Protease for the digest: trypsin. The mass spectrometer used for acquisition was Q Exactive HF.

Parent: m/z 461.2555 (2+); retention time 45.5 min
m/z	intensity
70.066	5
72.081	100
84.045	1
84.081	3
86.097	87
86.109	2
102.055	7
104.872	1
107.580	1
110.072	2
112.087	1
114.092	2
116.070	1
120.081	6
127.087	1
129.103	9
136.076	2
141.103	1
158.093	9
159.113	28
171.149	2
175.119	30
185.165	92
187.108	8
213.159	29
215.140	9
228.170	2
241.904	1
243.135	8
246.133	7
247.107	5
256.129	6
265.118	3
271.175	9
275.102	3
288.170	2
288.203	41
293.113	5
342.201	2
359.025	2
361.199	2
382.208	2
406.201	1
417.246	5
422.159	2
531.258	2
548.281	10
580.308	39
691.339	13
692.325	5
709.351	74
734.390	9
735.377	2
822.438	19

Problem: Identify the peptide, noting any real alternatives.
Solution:
* VLEYELR - 99%

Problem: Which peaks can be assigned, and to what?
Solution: 175.119 y1, 288.203 y2, 417.246 y3, 580.308 y4, 709.351 y5, 822.438 y6, 213.159 b2, 342.201 b3, 158.093 y1-NH3, 271.175 y2-NH3, 691.339 y5-H2O, 692.325 y5-NH3, 185.165 a2, 215.140 internal LE-CO, 243.135 internal LE, 265.118 internal EY-CO, 275.102 internal EY-H2O, 293.113 internal EY, 72.081 Imm-V, 84.045 Imm-E-H2O, 86.097 Imm-L/I, 102.055 Imm-E, 112.087 Imm-R-NH3, 136.076 Imm-Y

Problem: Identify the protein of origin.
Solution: Large ribosomal subunit protein uL5 (DPMN_069290, A0A9D3Z382), residues 36 to 42.

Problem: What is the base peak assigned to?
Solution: That peak, m/z 72.081, is Imm-V: the immonium ion of valine.